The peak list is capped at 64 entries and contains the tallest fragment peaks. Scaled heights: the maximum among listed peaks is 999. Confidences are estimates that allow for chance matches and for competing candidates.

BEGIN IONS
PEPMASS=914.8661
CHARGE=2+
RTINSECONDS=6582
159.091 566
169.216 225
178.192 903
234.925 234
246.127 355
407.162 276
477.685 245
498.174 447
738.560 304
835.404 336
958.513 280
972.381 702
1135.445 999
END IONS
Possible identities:
* HC[Carbamidomethyl]AEPFTEYWTC[Carbamidomethyl]ID (high, 90%)
Modified residues: carbamidomethylation on C2 and carbamidomethylation on C12 | Molecular formula: C81H109N19O26S2 | Backbone bonds with an ion: 4 of 13 | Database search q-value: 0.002
Fragment assignments: 159.091 is imm(W) | 407.162 is y3 | 477.685 is b8-H2O++ | 498.174 is b4 | 972.381 is b8 | 1135.445 is b9

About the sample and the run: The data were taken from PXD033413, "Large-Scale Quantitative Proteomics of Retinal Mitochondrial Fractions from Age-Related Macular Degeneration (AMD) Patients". Source organism: Homo sapiens. Sample details: material: retinal pigment epithelium, organelle-enriched fraction; clinical group: early AMD (Minnesota Grading System stage 2). The digestion used trypsin. Acquired on Orbitrap Fusion Lumos.